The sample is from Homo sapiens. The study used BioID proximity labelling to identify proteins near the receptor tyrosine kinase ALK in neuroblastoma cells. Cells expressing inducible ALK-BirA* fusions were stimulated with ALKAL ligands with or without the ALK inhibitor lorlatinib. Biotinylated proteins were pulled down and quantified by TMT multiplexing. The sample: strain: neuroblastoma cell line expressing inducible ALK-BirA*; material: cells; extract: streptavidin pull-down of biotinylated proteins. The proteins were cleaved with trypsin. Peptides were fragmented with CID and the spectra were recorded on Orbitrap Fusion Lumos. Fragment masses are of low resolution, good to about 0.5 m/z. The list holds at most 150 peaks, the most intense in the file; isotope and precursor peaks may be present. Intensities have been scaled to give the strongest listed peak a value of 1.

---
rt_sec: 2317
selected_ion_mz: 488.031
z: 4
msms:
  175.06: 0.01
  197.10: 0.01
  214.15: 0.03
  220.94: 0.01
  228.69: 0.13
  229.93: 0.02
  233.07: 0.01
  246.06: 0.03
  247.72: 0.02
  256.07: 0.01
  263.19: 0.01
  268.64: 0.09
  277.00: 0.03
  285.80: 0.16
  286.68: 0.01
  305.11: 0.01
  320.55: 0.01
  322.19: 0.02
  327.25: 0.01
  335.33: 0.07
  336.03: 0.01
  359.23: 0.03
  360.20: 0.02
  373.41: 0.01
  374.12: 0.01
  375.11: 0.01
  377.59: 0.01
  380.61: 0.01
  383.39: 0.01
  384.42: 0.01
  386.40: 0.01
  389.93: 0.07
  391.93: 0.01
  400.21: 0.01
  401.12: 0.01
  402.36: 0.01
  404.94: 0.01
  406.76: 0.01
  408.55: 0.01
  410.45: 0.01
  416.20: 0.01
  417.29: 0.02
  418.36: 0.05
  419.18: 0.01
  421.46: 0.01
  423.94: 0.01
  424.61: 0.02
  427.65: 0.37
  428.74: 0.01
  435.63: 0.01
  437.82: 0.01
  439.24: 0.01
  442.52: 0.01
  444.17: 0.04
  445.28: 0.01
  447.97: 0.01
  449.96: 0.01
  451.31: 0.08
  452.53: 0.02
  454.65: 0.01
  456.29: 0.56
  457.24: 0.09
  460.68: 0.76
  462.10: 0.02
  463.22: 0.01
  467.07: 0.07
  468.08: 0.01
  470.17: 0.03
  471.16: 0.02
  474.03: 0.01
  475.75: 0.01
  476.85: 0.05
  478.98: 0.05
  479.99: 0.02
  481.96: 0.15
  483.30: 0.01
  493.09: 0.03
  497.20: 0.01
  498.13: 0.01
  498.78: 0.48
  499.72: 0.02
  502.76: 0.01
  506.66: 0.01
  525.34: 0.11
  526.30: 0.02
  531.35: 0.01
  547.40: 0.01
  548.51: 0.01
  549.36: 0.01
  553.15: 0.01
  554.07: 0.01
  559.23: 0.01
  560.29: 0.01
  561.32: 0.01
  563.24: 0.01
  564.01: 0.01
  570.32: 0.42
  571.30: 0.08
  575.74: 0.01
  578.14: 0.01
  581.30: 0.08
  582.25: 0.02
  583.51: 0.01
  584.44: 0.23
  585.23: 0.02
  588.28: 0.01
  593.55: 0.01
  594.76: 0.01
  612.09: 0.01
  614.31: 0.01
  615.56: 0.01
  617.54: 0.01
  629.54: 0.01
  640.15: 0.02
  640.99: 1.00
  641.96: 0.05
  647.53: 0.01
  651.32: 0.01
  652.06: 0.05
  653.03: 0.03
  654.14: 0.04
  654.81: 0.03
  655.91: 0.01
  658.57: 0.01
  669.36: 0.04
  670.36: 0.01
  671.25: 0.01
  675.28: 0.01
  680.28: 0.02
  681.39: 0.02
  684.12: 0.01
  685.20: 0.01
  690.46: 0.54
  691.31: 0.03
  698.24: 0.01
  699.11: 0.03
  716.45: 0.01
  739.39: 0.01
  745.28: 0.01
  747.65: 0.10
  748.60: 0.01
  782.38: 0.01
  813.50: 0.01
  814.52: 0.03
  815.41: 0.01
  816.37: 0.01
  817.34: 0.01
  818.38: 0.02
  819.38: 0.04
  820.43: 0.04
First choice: (tmtpro)-NEHRPASALVNPLAR, probability 99%
PTMs: a TMTpro tag on the N-terminus
Chemical formula: C78[13C]7H142N26[15N]2O24
Explained intensity: 68%
Backbone bonds with an ion: 6 of 14
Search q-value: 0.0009
Source protein: Protein transport protein Sec16A (SEC16A, O15027)
Residues: 325-339
Protein's organism: Homo sapiens
Neutral mass: 1948.095 Da
Order taken from the database: N1-A8, A14-R15
Ion assignments:
246.06,y2
359.23,y3
456.29,y4
228.69,y4^2
570.32,y5
285.80,y5^2
669.36,y6
584.44,b8^2
640.99,b9^2
690.46,b10^2
460.68,b10^3
747.65,b11^2
498.78,b11^3
427.65,y8^2 or b9^3
525.34,b12-18^3 or b12-17^3
457.24,y4+i
571.30,y5+i
670.36,y6+i